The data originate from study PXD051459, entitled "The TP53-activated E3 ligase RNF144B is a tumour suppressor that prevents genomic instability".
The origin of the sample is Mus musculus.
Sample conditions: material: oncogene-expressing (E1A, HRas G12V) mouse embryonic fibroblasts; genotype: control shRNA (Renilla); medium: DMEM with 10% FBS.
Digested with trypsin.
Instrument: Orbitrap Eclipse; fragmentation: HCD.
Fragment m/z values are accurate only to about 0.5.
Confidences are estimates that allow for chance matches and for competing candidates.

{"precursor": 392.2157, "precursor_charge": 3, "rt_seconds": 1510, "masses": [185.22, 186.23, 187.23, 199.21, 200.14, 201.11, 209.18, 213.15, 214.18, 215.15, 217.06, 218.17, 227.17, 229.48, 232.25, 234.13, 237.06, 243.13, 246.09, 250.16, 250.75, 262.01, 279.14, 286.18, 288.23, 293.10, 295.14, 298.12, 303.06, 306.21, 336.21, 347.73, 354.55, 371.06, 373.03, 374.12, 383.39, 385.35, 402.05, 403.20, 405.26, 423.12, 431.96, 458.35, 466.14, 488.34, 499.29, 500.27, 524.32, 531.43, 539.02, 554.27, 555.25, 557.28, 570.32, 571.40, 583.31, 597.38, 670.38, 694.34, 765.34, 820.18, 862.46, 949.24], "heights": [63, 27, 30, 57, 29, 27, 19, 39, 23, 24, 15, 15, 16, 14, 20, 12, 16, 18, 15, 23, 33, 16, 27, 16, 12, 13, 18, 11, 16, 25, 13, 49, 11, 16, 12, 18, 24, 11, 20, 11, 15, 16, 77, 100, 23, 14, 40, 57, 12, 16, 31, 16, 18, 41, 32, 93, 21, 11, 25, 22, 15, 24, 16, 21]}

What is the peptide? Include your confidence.
GAALPAHVPEGR
Certainty: firm, 99%

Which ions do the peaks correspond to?
232.25 y2 | 458.35 y4 | 557.28 y5 | 694.34 y6 | 347.73 y6 2+ | 765.34 y7 | 383.39 y7 2+ | 862.46 y8 | 431.96 y8 2+ | 488.34 y9 2+ | 215.15 y2-NH3 | 295.14 b4-H2O

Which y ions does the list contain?
y2, y4, y5, y6, y7, y8 and y9.

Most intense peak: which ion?
m/z 458.35 represents y4, namely the last 4 residues (PEGR), charge 1+.